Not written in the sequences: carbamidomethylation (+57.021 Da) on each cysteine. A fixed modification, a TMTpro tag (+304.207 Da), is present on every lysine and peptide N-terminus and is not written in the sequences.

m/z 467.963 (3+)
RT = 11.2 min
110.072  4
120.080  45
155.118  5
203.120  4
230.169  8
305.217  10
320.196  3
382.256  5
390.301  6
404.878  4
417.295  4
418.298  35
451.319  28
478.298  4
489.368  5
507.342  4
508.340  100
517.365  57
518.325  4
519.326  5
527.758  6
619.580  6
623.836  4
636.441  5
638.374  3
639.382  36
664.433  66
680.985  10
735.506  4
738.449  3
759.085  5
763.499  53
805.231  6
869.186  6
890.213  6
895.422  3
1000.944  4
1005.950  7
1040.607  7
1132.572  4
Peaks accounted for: [(451.319, "y1"), (508.340, "y2"), (639.382, "y3"), (320.196, "y3²⁺"), (738.449, "y4"), (418.298, "b1"), (517.365, "b2"), (664.433, "b3"), (763.499, "b4"), (390.301, "a1"), (489.368, "a2"), (636.441, "a3"), (735.506, "a4"), (120.080, "imm(F)")]
Likeliest peptide: LVFVMGK
Chance of being right: 99%
Alternative assignments: n/a
Modifications: only the fixed ones
Molecular formula: C54[13C]14H114N10[15N]4O14S
Calculated mass: 1400.8711 Da
Protein match: Profilin-2 (PFN2, P35080)
Protein positions: 110-116
Species: Homo sapiens
Measured neutral mass: 1400.867 Da

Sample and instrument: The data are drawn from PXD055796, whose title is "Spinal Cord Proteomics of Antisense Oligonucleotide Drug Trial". Biological source: Homo sapiens. Conditions of this sample: run type: fraction series; material: spinal cord tissue; extract: high-pH reversed-phase peptide fraction; fraction: 55. Protease used: trypsin. Instrument and fragmentation method: Orbitrap Astral, HCD.